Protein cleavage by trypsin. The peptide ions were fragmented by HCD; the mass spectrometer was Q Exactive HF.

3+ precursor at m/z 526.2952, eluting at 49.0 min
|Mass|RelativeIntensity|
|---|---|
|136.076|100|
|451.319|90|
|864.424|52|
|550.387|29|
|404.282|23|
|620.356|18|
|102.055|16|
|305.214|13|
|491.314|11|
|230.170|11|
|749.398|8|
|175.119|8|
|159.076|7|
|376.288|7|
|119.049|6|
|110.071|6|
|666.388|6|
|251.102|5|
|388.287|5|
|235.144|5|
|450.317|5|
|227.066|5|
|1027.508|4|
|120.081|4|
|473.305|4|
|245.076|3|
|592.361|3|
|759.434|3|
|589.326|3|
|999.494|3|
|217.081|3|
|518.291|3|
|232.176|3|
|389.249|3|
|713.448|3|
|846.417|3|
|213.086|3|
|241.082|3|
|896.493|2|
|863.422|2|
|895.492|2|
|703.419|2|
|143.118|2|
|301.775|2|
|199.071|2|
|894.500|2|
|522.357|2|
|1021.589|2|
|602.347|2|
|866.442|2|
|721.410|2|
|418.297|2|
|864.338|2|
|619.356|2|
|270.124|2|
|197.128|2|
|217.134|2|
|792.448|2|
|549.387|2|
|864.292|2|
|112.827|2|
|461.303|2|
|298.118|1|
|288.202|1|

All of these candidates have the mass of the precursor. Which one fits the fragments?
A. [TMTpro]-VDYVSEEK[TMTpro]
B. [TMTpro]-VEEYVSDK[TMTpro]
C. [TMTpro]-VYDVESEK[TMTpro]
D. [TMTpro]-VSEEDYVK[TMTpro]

[TMTpro]-VSEEDYVK[TMTpro], candidate D. Matching b and y ions: 3 for A, 2 for B, 3 for C and 8 for D.

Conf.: near certain
Matched peaks:
136.076 imm Y
451.319 y1
864.424 b5
550.387 y2
404.282 b1
620.356 b3
102.055 imm E
305.214 intact tag
491.314 b2
749.398 b4
376.288 a1
227.066 int(ED-H2O)
473.305 b2-H2O
245.076 int(ED)
592.361 a3
217.081 int(SE)
713.448 y3
846.417 b5-H2O
199.071 int(SE-H2O)
602.347 b3-H2O